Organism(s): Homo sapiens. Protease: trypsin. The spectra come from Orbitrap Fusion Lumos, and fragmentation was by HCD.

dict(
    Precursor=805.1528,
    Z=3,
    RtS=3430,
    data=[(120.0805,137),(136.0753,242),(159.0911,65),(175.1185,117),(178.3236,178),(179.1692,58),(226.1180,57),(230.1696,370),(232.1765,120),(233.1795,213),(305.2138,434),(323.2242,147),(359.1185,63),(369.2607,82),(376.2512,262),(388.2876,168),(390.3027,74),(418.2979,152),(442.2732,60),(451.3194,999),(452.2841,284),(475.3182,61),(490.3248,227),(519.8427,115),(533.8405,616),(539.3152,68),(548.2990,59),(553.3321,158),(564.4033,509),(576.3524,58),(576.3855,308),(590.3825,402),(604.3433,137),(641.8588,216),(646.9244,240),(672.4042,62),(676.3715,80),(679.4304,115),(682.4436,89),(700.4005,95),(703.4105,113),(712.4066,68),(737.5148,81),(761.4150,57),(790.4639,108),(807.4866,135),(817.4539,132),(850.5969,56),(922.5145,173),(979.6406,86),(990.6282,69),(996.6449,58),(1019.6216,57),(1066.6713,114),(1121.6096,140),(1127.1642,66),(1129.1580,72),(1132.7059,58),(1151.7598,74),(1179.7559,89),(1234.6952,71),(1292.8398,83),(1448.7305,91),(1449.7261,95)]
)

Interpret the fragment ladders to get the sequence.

Charge 3+ and m/z 805.1528 put the neutral mass of the precursor at 2412.437 Da.

y series, reading in from the C-terminus, initial value water plus a proton (19.018):
y1 451.3194: +432.3016 = K(+304.21)
y2 564.4033: +113.0839 = L/I
y3 679.4304: +115.0271 = D
y4 807.4866: +128.0562 = Q
y5 922.5145: +115.0279 = D
y7 1121.6096: +199.0951 = maybe A + Q; order not shown
y8 1234.6952: +113.0856 = L/I
MH+ - last y ion: 1178.75 = an unread stretch

b ions: N-terminus first, starting mass one proton (1.007):
b1 737.5148: +736.5075 = K(+304.21) with the terminal +304.21
b2 850.5969: +113.0821 = L/I
b3 979.6406: +129.0437 = E
b4 1066.6713: +87.0307 = S
b5 1179.7559: +113.0846 = L/I
b6 1292.8398: +113.0839 = L/I

Result: [+304.2071]-K[+304.2071]LESLL[gap 199.0951]DQDLK[+304.2071], incomplete where a mass is shown. L = Leu or Ile.

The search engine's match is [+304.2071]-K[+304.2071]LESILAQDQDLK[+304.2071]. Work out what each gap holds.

Gap 199.0951 -> AQ (199.096)
Total: 2412.441 Da calculated, 2412.437 Da from the precursor.

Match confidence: 0.99
Annotated peaks:
  305.2138 intact tag
  359.1185 internal DQD
  369.2607 b1^2
  451.3194 y1
  490.3248 b3^2
  533.8405 b4^2
  564.4033 y2
  590.3825 b5^2
  646.9244 b6^2
  679.4304 y3
  682.4436 b7^2
  737.5148 b1
  790.4639 y4-17
  807.4866 y4
  850.5969 b2
  922.5145 y5
  979.6406 b3
  1066.6713 b4
  1121.6096 y7
  1151.7598 a5
  1179.7559 b5
  1234.6952 y8
  1292.8398 b6